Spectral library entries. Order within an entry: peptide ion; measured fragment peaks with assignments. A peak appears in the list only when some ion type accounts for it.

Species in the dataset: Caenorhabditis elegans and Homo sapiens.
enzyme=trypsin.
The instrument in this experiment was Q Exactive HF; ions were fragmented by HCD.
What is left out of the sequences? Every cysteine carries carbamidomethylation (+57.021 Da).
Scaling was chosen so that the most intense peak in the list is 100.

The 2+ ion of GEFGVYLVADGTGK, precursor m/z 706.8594
- 102.0555 | 10 [immonium E]
- 120.0810 | 100 [immonium F]
- 129.1027 | 19 [y1-18]
- 130.0865 | 9 [y1-17]
- 136.0759 | 21 [immonium Y]
- 147.1130 | 16 [y1]
- 157.0972 | 7 [internal GV]
- 159.0768 | 25 [a2]
- 187.0715 | 41 [b2]
- 204.1343 | 19 [y2]
- 205.0970 | 26 [internal FG]
- 244.0929 | 14 [internal ADG]
- 249.1604 | 7 [internal YL-28]
- 277.1548 | 17 [internal YL]
- 304.1650 | 17 [internal FGV]
- 305.1832 | 11 [y3]
- 320.1627 | 10 [internal GVY]
- 334.1394 | 16 [b3]
- 344.1938 | 9 [y4-18]
- 362.2042 | 50 [y4]
- 363.1657 | 6 [a4]
- 391.1612 | 27 [b4]
- 477.2306 | 31 [y5]
- 548.2684 | 55 [y6]
- 647.3361 | 40 [y7]
- 760.4231 | 30 [y8]
- 923.4839 | 57 [y9]
- 1022.5517 | 7 [y10]
- 1079.5751 | 13 [y11]
Confidence: 99%